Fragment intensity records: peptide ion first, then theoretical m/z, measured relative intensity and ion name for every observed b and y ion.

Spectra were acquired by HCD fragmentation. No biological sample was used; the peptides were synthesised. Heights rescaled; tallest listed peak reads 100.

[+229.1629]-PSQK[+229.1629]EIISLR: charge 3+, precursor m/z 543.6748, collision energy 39
pk 730.446 13 y6
pk 727.953 41 b9++
pk 671.411 63 b8++
pk 651.901 16 y9++
pk 627.895 47 b7++
pk 608.385 9 y8++
pk 601.403 21 y5
pk 571.353 79 b6++
pk 542.314 13 b3
pk 514.811 100 b5++
pk 488.319 13 y4
pk 450.289 25 b4++
pk 414.255 8 b2
pk 375.235 10 y3
pk 288.203 7 y2
pk 175.119 96 y1

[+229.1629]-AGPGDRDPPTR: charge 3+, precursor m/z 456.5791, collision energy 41
pk 627.330 19 b5
pk 512.303 10 b4
pk 498.259 9 b8++
pk 470.272 100 y4
pk 449.733 43 b7++
pk 392.219 12 b6++
pk 373.219 17 y3
pk 371.204 3 y6++
pk 358.229 29 b2
pk 301.207 11 b1
pk 235.640 3 y4++
pk 175.119 35 y1

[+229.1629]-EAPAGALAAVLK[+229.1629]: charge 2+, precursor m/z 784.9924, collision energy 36
pk 1210.772 23 y11
pk 1193.709 18 b11
pk 1139.735 88 y10
pk 1080.625 33 b10
pk 1042.682 8 y9
pk 981.557 40 b9
pk 971.645 19 y8
pk 914.624 9 y7
pk 910.520 33 b8
pk 843.586 25 y6
pk 839.482 32 b7
pk 730.502 36 y5
pk 726.398 36 b6
pk 659.465 35 y4
pk 655.361 17 b5
pk 605.890 4 y11++
pk 598.340 19 b4
pk 588.428 29 y3
pk 527.303 7 b3
pk 489.360 48 y2
pk 430.250 100 b2
pk 376.276 77 y1
pk 359.213 92 b1

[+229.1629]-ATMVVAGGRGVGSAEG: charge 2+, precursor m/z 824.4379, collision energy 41
pk 1347.669 27 y15
pk 1246.621 21 y14
pk 1115.580 27 y13
pk 1016.512 38 y12
pk 917.444 37 y11
pk 916.512 8 b8
pk 859.491 10 b7
pk 846.406 18 y10
pk 802.469 39 b6
pk 789.385 6 y9
pk 786.922 8 b15++
pk 731.432 65 b5
pk 643.366 4 b12++
pk 632.364 100 b4
pk 565.321 5 b10++
pk 536.810 14 b9++
pk 533.295 95 b3
pk 420.173 3 y5
pk 402.255 79 b2
pk 363.151 3 y4
pk 301.207 83 b1
pk 276.119 4 y3
pk 205.082 4 y2

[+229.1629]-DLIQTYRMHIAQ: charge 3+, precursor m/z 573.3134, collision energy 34
pk 1019.509 1 y8
pk 800.472 1 b5
pk 786.432 6 b11++
pk 750.913 11 b10++
pk 699.424 2 b4
pk 694.371 100 b9++
pk 687.372 1 y11++
pk 625.842 19 b8++
pk 571.365 6 b3
pk 560.322 8 b7++
pk 458.281 8 b2
pk 345.197 6 b1
pk 218.114 6 y2
pk 147.076 8 y1

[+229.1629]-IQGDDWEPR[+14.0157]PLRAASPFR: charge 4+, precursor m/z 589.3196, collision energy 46
pk 1073.510 7 b7
pk 968.516 4 b15++
pk 944.468 10 b6
pk 758.388 100 b5
pk 648.346 32 y6
pk 643.361 40 b4
pk 641.381 10 y11++
pk 577.309 18 y5
pk 532.963 17 y13+++
pk 528.334 14 b3
pk 507.796 50 y9++
pk 506.272 21 y4
pk 471.313 27 b2
pk 459.269 4 y8++
pk 427.923 56 y11+++
pk 419.240 30 y3
pk 402.727 3 y7++
pk 395.572 3 y10+++
pk 343.254 64 b1
pk 322.187 12 y2
pk 210.124 31 y3++
pk 175.119 99 y1

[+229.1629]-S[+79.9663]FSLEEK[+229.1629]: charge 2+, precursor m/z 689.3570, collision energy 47
pk 981.545 8 y6
pk 834.477 17 y5
pk 747.445 19 y4
pk 634.361 38 y3
pk 505.318 65 y2
pk 397.169 21 b1
pk 376.276 100 y1

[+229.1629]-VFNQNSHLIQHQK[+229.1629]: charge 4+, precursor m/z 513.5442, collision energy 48
pk 995.620 1 y6
pk 919.484 15 b6
pk 882.536 4 y5
pk 832.451 12 b5
pk 788.431 1 y11++
pk 769.452 4 y4
pk 718.409 15 b4
pk 641.393 16 y3
pk 590.350 32 b3
pk 585.317 2 b8++
pk 528.775 9 b7++
pk 504.334 56 y2
pk 476.307 53 b2
pk 376.276 77 y1
pk 329.239 100 b1
pk 321.200 12 y3++